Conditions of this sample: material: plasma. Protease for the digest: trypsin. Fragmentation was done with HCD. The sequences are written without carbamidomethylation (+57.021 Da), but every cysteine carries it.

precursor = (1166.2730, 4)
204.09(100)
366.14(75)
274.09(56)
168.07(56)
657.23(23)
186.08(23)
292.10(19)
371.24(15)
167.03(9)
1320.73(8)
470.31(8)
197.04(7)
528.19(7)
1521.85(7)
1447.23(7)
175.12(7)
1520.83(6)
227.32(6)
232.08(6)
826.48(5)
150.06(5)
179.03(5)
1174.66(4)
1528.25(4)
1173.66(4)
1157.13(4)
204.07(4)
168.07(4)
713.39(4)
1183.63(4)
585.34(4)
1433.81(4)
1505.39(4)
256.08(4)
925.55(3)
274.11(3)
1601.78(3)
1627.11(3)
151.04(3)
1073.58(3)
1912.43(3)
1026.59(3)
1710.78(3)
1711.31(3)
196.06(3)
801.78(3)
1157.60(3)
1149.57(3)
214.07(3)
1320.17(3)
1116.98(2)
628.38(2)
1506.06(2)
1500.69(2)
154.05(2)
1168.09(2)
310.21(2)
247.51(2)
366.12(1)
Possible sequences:
- VSNQTLSLFFTVLQDVPVR with an N-glycan of about 2499 Da, composition not settled 90%
Measured neutral mass: 4661.063 Da
Ion assignments: y1 (175.12), y3 (371.24), y4 (470.31), y5 (585.34), y6 (713.39), y7 (826.48), y8 (925.55), y9 (1026.59), y10 (1173.66), y11 (1320.73), y12 (1433.81), oxonium HexNAc-2H2O (168.07), oxonium HexNAc-H2O (186.08), oxonium HexNAc (204.09), oxonium HexHexNAc (366.14), oxonium Hex2HexNAc (528.19), Y1++ (1183.63), Y4++ (1447.23), Y5++ (1528.25), y10 iso1 (1174.66)